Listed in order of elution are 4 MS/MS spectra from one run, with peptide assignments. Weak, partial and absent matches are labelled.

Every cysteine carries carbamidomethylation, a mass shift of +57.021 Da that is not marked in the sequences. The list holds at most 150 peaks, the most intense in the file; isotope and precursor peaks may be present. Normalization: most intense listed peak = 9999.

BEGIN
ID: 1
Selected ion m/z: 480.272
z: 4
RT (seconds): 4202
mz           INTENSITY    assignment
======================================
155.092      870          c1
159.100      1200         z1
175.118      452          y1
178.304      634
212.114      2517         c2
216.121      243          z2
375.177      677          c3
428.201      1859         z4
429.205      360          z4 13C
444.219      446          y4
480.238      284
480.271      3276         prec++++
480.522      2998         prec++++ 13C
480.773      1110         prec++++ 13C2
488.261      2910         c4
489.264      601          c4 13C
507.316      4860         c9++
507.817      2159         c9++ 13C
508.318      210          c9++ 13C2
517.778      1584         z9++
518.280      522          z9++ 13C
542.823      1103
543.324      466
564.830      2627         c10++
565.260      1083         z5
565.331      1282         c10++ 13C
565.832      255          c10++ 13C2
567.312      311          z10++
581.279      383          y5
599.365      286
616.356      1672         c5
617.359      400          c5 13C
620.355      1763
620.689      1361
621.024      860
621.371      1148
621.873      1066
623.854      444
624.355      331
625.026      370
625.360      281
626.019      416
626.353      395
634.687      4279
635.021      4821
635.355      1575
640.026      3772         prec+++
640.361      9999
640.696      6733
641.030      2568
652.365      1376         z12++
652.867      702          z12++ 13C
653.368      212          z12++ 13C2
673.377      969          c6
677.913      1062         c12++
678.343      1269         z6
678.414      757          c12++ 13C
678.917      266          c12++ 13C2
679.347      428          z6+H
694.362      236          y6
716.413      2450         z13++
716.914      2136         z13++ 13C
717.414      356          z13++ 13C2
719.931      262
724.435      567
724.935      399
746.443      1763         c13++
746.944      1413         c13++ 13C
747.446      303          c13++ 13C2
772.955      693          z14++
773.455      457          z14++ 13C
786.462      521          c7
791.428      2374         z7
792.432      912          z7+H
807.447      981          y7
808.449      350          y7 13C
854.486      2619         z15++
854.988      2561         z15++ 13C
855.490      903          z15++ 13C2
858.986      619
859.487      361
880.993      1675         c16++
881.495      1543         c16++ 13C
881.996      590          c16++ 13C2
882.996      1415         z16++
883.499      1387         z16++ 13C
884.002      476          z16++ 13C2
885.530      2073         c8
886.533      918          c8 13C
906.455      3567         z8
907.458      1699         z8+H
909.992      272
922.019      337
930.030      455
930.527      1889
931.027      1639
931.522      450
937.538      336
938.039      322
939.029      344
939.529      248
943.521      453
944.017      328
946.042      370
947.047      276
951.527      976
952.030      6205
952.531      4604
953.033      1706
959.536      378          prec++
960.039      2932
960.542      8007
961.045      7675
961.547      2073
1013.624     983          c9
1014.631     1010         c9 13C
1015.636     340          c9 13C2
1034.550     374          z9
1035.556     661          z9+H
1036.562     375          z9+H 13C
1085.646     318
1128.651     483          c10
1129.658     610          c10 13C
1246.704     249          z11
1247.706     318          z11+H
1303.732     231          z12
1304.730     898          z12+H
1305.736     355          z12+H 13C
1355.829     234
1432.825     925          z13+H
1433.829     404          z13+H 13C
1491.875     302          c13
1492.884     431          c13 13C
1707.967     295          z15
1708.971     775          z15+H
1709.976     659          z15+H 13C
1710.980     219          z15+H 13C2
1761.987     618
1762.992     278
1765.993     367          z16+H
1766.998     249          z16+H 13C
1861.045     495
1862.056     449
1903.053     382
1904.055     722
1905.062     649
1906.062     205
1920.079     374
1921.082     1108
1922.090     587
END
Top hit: HGYIKGIVKDIIHDPGR (99%)
Modified residues: none
Bond coverage: 15 of 16

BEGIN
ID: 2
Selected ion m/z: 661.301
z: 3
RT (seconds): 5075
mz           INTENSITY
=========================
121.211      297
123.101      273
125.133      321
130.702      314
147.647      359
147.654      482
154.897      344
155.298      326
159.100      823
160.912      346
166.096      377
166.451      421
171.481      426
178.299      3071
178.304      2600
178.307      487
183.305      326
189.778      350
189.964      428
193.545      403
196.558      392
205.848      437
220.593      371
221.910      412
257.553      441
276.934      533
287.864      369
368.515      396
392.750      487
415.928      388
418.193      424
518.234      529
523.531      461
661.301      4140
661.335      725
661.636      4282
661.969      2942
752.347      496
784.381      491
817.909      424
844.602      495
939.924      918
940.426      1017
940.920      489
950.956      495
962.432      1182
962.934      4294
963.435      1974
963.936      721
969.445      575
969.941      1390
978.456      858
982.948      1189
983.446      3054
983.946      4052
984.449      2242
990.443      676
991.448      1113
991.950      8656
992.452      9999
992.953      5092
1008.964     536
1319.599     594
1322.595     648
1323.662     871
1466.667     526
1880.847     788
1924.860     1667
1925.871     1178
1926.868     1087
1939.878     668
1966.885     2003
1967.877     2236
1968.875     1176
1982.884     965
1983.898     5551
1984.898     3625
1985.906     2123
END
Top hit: unknown

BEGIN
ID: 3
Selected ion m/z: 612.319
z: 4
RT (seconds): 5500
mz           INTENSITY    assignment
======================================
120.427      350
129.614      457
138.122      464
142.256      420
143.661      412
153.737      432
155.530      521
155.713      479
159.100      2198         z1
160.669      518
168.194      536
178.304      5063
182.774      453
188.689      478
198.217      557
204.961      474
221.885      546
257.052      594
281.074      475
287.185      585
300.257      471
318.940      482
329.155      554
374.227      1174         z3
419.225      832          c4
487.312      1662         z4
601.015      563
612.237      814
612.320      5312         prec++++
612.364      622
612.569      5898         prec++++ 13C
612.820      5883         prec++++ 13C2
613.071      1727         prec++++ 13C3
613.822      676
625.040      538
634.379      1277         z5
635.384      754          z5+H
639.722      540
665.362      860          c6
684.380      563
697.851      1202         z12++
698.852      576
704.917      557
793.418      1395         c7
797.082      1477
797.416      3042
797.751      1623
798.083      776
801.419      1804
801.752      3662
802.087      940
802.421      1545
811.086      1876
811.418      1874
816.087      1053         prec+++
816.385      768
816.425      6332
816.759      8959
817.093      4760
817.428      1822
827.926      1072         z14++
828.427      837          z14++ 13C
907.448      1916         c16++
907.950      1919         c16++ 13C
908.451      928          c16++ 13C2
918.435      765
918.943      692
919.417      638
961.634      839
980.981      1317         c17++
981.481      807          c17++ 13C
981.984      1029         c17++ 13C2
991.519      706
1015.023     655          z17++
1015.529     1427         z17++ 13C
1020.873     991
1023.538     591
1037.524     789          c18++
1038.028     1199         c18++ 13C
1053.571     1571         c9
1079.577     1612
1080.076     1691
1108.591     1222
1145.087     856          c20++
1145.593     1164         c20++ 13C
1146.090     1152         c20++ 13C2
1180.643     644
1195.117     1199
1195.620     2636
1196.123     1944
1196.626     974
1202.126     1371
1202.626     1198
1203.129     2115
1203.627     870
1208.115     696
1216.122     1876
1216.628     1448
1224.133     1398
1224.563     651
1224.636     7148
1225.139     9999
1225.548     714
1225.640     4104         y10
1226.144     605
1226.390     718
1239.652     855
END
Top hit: TDGKVFQFLNAKCESAFLSKR (90%)
Modified residues: only the fixed ones
Bond coverage: 8 of 20

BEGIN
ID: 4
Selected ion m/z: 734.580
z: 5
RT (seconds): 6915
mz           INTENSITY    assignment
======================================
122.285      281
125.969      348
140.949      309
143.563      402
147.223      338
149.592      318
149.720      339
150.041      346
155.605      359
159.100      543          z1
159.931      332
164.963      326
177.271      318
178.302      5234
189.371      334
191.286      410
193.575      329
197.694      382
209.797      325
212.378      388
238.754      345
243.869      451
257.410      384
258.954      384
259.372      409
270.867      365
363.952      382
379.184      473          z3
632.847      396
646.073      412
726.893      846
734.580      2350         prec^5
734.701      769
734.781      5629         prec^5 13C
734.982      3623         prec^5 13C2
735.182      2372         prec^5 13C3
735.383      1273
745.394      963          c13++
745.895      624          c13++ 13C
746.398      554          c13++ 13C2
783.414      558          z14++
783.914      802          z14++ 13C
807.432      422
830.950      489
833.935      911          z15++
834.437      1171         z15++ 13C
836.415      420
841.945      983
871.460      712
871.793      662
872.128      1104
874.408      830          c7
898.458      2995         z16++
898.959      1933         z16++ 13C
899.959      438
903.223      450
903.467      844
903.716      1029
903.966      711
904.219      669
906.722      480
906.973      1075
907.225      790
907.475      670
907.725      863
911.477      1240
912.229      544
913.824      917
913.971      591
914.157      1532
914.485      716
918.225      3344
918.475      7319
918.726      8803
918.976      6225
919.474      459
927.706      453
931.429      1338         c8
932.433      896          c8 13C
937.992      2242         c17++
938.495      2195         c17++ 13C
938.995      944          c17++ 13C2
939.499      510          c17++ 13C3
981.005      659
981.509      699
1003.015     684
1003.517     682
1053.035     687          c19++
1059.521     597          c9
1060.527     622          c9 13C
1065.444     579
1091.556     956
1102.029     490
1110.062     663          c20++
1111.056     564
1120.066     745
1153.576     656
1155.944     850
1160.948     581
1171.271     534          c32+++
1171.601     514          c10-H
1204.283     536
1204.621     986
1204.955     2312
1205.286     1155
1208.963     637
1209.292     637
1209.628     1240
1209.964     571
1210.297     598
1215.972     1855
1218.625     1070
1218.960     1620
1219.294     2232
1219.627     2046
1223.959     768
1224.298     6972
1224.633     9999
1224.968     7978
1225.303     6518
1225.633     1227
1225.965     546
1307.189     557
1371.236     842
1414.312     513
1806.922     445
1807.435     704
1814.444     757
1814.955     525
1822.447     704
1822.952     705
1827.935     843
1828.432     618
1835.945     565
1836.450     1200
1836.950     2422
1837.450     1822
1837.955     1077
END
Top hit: (+42.01)-M(+15.99)VEADRPGKLFIGGLNTETNEKALEAVFGKYGR (85%); (+42.01)-MVEADRP(+15.99)GKLFIGGLNTETNEKALEAVFGKYGR (5%)
Localization is not certain.
Modified residues: acetylation on the N-terminus and oxidation on M1
Bond coverage: 10 of 32

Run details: Source species: Homo sapiens. Sample conditions: strain: U2OS; material: cells; genotype: HPF1 knockout; treatment: hydrogen peroxide; dose: 2 mM; time: 10 min; extract: whole cell lysate, mono-ADP-ribose peptide enrichment. The proteins underwent trypsin digestion. Fragmentation by ETD; spectra measured on Orbitrap Fusion Lumos.